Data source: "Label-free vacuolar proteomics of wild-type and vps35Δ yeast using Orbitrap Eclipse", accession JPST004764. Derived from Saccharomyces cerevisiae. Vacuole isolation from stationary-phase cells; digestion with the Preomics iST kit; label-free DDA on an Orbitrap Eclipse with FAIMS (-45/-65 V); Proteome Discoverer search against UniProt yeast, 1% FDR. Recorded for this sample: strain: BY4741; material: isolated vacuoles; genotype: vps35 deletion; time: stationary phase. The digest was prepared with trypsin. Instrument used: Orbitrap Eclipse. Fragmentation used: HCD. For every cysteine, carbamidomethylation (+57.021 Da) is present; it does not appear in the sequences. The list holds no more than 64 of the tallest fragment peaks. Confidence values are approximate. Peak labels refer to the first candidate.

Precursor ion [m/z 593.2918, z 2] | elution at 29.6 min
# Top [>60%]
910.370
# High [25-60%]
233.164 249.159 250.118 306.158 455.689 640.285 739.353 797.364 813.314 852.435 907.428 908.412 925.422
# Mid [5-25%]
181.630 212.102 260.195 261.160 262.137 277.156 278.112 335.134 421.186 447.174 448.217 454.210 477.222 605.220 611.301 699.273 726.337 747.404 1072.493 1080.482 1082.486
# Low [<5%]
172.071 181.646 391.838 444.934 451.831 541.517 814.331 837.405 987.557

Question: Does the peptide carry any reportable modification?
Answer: No modification to report.

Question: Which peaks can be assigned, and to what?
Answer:
233.164: a2
261.160: b2
262.137: y2
306.158: y5++
454.210: y8-H2O++
611.301: y5
726.337: y6
797.364: y7
907.428: b8-NH3
908.412: y8-NH3
925.422: y8
1072.493: y9

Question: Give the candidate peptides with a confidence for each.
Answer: LFQADSYVDK
Match probability: 99%